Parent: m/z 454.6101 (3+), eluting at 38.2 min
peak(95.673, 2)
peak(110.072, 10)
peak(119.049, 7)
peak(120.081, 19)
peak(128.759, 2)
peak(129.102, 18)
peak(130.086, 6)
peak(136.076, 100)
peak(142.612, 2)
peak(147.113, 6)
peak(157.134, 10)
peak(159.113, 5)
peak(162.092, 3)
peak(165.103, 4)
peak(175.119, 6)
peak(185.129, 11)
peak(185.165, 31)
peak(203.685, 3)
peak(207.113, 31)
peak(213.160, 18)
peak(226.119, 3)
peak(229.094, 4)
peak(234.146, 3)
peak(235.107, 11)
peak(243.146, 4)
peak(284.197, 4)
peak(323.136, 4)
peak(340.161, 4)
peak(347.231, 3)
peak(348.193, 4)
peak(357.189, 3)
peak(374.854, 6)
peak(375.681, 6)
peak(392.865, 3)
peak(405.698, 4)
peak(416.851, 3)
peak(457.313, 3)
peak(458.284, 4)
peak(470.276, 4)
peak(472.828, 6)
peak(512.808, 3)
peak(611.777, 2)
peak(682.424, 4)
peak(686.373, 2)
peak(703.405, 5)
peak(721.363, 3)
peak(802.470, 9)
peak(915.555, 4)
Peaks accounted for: {"y1+ +K": 147.113, "y2+ +S": 234.146, "y3+ +I": 347.231, "y6+ +NNK": 703.405, "y7+ +V": 802.470, "y8+ +L": 915.555, "y8++": 458.284, "b2+ +YA": 235.107, "b3+ +L": 348.193, "y1-H2O+": 129.102, "y1-NH3+": 130.086, "y4-H2O+": 457.313, "y6-NH3+": 686.373, "a2+": 207.113, "internal-AL-CO": 157.134, "internal-AL": 185.129, "internal-LV-CO": 185.165, "internal-LV": 213.160, "internal-NN": 229.094, "internal-NK": 243.146, "internal-ALV": 284.197, "internal-NNK": 357.189, "immonium Y": 136.076}
Putative IDs:
- YALVLVNNKISK [99%]
Formula: C63H108N16O17; Precursor error: +0.5 ppm; Share of listed intensity explained: 71%; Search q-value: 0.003; Protein match: Biglycan (Bgn, P47853); Measured neutral mass: 1360.808 Da; Cleavage: one end was not made by the enzyme

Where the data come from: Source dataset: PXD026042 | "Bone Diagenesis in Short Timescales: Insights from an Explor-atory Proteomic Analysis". The sample comes from Rattus rattus. Bone decalcified in 10% formic acid; the insoluble pellet was extracted with guanidine hydrochloride, buffer-exchanged, reduced, alkylated, trypsin-digested and C18-desalted; nanoLC-MS/MS on a Q Exactive Plus with a top-10 DDA method. The sample: material: limb bone; extract: acid-insoluble guanidine hydrochloride extract. Digestion protease: trypsin.